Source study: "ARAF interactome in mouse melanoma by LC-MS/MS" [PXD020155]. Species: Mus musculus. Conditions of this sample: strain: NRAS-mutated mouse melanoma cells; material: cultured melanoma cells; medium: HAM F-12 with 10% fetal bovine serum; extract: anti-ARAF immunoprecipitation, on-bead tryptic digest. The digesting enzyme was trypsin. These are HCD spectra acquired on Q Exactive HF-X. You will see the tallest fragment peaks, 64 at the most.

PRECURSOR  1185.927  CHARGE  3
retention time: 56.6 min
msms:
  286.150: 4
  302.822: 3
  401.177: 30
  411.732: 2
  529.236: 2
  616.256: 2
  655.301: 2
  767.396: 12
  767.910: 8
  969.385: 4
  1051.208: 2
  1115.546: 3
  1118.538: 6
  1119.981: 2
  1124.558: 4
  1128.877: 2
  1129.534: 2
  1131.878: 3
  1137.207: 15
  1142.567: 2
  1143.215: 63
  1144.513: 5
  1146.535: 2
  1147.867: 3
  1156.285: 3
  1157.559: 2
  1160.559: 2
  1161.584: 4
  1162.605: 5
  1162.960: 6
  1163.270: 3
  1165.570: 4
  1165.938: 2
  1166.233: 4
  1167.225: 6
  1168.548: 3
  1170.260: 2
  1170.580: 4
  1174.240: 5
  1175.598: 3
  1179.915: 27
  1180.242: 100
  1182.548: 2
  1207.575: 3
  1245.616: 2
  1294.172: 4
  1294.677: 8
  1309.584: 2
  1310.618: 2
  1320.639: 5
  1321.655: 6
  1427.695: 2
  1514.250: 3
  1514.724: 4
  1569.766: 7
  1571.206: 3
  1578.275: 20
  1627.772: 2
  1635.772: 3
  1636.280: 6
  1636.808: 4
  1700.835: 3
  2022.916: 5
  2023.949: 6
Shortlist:
1. REDQSSHEVLQPLLSSSEGRPFRLGTGANMEK, probability 60%
Marked peaks: p-NH3(3+) = 1180.242 | b3 = 401.177 | p-H2O(3+) = 1179.915 | y29(2+) = 1578.275 | y14(2+) = 767.396 | y24(2+) isotope = 1294.677 | y29-NH3(2+) = 1569.766 | b20(2+) = 1118.538 | y30(2+) isotope = 1636.280 | b18 = 2022.916 | y12 = 1320.639 | b8 = 969.385 | y24(2+) = 1294.172 | b2 = 286.150 | y30(2+) = 1635.772 | y21-NH3(2+) = 1115.546 | y28(2+) = 1514.250 | b4 = 529.236 | b11(2+) = 655.301 | b11 = 1309.584 | b5 = 616.256